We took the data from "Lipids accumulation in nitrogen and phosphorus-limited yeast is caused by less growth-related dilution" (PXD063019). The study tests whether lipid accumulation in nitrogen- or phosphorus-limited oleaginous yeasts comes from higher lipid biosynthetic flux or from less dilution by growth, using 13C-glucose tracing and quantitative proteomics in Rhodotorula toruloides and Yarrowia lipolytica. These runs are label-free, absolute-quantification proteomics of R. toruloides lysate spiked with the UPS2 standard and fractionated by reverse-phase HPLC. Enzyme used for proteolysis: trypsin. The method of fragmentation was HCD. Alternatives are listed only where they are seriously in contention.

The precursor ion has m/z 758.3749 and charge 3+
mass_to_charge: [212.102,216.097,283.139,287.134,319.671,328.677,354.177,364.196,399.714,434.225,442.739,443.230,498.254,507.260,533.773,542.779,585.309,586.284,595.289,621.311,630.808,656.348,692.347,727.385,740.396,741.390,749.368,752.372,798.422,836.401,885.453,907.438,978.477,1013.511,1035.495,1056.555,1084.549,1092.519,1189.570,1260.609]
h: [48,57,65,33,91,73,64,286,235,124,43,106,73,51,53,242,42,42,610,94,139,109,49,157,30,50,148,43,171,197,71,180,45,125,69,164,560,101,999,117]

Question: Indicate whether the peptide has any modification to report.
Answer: No, none to report.

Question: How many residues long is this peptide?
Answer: Residue count: 27.

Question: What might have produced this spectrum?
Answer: RGGAAATAAASQAPGGAASGAGGQFGR
Confidence: 0.99

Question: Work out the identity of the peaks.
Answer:
  212.102 PGG internal
  216.097 SQ internal
  283.139 APGG internal
  287.134 ASQ internal
  319.671 b8-H2O 2+
  328.677 b8 2+
  354.177 QAPG internal
  364.196 b9 2+
  399.714 b10 2+
  434.225 b11-H2O 2+
  443.230 b11 2+
  498.254 b12-H2O 2+
  533.773 b13-H2O 2+
  542.779 b13 2+
  585.309 b7
  586.284 y14-H2O 2+
  595.289 y14 2+
  621.311 y6
  630.808 y15 2+
  656.348 b8
  692.347 y7
  727.385 b9
  749.368 y8
  752.372 p-H2O 3+
  798.422 b10
  836.401 y9
  885.453 b11
  907.438 y10
  978.477 y11
  1013.511 b12
  1035.495 y12
  1056.555 a13
  1084.549 b13
  1092.519 y13
  1189.570 y14
  1260.609 y15

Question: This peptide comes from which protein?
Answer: Uncharacterized protein (AAT19DRAFT_9682, A0A2T0A2X9, Rhodotorula toruloides), residues 565 to 591 (shared; other genes: 1).

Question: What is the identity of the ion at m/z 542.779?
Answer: The ion observed at m/z 542.779 is b13 2+. It represents the first 13 residues (RGGAAATAAASQA), charge 2+.